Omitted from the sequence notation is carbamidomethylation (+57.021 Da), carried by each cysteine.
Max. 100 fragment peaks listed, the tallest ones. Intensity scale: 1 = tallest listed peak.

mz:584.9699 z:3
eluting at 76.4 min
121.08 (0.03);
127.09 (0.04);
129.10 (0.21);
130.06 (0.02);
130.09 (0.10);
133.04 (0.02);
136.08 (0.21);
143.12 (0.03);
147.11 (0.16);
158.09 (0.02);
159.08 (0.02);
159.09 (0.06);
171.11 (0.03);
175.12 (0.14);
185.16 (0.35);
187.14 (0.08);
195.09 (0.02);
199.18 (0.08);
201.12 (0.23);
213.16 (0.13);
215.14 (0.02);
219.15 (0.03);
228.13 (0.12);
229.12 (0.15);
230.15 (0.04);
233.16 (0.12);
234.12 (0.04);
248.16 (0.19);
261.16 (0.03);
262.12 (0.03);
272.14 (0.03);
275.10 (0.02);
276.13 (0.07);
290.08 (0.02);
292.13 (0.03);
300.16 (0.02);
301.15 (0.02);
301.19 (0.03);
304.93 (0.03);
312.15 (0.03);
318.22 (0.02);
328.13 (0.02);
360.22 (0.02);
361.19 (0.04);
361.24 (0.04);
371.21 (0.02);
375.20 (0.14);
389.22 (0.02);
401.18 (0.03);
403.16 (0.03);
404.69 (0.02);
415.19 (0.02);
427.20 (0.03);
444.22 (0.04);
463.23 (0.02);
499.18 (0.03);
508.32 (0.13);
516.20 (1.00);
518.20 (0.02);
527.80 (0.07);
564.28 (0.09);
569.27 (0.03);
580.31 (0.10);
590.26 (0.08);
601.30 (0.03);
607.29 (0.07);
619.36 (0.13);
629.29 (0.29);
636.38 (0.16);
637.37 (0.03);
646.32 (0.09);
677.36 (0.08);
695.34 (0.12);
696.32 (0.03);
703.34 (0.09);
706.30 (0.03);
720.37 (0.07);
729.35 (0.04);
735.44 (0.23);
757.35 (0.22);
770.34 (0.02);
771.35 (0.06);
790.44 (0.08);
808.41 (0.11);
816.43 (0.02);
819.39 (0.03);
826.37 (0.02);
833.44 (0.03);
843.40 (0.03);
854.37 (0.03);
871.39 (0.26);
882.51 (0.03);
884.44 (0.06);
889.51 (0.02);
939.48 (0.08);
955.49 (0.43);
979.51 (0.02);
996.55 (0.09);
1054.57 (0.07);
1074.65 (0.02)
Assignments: {"y(1)": 147.11, "y(2)": 248.16, "y(3)": 361.24, "y(4)": 508.32, "y(5)": 636.38, "y(6)": 735.44, "y(7)": 882.51, "y(8)": 996.55, "y(10)++": 619.36, "b(2)": 272.14, "b(3)": 401.18, "b(4)": 516.20, "b(5)": 629.29, "b(6)": 757.35, "b(7)": 871.39, "y(1)-H2O": 129.10, "y(1)-NH3": 130.09, "y(2)-H2O": 230.15, "y(8)-NH3": 979.51, "b(4)-NH3": 499.18, "b(7)-NH3": 854.37, "b(7)-H2O++": 427.20, "a(5)": 601.30, "a(6)": 729.35, "a(7)": 843.40, "int NFV": 361.19, "int FVQ": 375.20, "int QFI": 389.22}
Leading candidate: RDEDIQNFVQFITK
Confidence in the match: high, 99%
Mods: none; Matched intensity: 45%; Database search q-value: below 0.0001; Species: Dreissena polymorpha; Measured neutral mass: 1751.888 Da

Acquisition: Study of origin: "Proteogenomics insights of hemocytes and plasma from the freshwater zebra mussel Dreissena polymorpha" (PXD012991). Source organism: Dreissena polymorpha. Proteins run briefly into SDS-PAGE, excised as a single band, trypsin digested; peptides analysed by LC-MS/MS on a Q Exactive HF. Proteolysis was carried out with trypsin.